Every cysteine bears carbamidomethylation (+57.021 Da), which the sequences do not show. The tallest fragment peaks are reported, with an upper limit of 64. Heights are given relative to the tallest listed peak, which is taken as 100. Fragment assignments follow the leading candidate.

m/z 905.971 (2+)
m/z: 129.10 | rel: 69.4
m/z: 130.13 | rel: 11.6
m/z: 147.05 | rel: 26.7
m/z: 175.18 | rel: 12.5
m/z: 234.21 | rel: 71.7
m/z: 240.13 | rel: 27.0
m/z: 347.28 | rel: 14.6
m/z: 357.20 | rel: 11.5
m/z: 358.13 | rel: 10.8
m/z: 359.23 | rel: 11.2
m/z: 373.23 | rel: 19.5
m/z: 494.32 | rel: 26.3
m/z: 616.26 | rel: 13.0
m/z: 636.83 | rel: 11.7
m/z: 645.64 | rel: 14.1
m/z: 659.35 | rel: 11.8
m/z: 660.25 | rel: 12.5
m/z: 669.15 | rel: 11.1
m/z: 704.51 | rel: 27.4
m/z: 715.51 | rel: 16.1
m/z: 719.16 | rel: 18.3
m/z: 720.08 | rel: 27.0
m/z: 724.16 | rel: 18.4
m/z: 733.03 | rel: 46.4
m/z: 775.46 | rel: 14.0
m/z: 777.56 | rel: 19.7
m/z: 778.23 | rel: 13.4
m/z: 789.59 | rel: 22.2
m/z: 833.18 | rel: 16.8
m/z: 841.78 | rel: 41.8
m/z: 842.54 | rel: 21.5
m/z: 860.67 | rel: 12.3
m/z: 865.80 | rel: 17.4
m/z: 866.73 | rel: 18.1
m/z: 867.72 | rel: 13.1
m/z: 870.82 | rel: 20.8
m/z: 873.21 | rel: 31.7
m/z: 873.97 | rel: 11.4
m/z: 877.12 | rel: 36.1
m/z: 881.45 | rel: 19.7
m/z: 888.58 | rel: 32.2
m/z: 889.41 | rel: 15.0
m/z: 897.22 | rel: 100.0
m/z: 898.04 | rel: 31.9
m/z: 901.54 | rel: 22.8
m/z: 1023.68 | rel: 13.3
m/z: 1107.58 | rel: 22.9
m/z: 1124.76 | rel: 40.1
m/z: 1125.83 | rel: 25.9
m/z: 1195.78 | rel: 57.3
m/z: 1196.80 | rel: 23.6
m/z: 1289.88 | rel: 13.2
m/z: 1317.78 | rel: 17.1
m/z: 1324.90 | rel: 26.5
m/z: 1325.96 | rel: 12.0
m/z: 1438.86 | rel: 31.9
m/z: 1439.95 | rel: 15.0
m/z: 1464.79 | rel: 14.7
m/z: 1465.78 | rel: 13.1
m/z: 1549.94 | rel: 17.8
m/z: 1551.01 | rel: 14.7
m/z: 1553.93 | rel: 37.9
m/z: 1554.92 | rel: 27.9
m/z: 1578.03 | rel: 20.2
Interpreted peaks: 147.05 y1+; 234.21 y2+; 347.28 y3+; 494.32 y4+; 704.51 y6+; 860.67 y7+; 1023.68 y8+; 1124.76 y9+; 1195.78 y10+; 1324.90 y11+; 1438.86 y12+; 720.08 y12++; 1553.93 y13+; 777.56 y13++; 841.78 y14++; 373.23 b3+; 616.26 b5+; 1107.58 b9+; 1317.78 b11+; 1464.79 b12+; 733.03 b12++; 789.59 b13++; 129.10 y1-H2O+; 240.13 b2-H2O+; 659.35 a6+; 897.22 precursor-H2O++; 1125.83 y9+ M+1; 1196.80 y10+ M+1; 1325.96 y11+ M+1; 1439.95 y12+ M+1; 1465.78 b12+ M+1; 1554.92 y13+ M+1
Call: EKDNEATYRPIFISK
Confidence: 0.99
Modifications: none; Molecular formula: C81H127N21O26; Theoretical neutral mass: 1809.9261 Da; Matched intensity: 63%; Backbone bonds with an ion: 13 of 14; Measured neutral mass: 1809.927 Da; Stretches of unproven order: P10-I11

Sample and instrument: The sample was prepared from Toxoplasma gondii. The protein sample was treated with trypsin for digestion. Data were collected on Orbitrap Eclipse. Low-resolution MS/MS; allow 0.5 m/z on fragment masses.